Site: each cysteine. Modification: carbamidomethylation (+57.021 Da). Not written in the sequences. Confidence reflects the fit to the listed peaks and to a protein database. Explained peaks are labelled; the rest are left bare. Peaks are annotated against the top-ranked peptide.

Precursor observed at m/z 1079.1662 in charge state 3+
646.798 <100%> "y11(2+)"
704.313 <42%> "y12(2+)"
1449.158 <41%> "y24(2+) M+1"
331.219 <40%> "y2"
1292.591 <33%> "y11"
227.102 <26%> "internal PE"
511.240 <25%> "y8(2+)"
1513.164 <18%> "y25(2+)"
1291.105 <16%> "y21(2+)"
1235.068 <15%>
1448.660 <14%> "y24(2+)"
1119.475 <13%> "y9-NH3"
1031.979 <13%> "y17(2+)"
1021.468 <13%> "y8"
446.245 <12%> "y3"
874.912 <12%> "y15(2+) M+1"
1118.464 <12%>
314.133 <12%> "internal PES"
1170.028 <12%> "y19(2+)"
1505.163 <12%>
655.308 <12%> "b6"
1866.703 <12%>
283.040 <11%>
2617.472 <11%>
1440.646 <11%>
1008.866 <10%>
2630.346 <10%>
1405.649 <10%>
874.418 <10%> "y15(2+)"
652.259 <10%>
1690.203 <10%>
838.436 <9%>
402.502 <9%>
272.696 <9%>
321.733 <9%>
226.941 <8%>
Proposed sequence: LPESNNLEEFWENLIN(+0.98)GVDMVTEDDRR
Match probability: 0.90
Lower-ranked matches: none in contention
Modifications: deamidation on N16
Formula: C138H211N37O51S
Theoretical neutral mass: 3234.4775 Da
Precursor mass error: -0.2 ppm
Explained intensity: 72%
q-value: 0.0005
Organism: Sparus aurata
Observed mass: 3234.477 Da

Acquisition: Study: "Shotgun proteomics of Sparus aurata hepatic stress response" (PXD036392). The biological source of the sample is Sparus aurata. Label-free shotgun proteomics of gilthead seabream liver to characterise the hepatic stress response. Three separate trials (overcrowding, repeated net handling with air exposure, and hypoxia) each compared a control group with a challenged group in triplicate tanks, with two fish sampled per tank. Sample conditions: material: liver; trial: overcrowding; time: 54 days. The proteins had been digested by trypsin. The instrument was Q Exactive.